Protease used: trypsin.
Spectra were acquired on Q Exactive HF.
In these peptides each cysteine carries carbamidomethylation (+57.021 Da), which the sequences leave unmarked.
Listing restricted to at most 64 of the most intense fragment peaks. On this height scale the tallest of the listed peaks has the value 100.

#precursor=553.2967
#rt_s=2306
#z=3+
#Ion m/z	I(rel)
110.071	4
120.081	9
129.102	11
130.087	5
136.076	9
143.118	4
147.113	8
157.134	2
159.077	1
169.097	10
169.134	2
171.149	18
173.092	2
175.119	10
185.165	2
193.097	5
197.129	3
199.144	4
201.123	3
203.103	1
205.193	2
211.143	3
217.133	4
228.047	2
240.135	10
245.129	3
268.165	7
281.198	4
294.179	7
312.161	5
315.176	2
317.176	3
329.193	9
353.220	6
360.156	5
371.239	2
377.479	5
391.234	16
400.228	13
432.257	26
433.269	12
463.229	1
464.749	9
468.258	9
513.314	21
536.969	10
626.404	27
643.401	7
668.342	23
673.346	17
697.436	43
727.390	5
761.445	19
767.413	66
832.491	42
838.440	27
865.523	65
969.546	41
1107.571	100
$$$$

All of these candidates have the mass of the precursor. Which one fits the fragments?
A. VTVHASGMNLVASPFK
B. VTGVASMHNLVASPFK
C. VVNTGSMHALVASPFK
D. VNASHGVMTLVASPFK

Choose C, VVNTGSMHALVASPFK. A count of matched b and y ions gives 5 for A, 5 for B, 8 for C and 4 for D.

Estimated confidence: 0.99
Interpreted peaks:
110.07,imm. H
120.08,imm. F
129.10,y1-H2O
130.09,y1-NH3
147.11,y1
171.15,a2
199.14,b2
294.18,y2
391.23,y3
673.35,y13²⁺
761.45,y7
832.49,y8
969.55,y9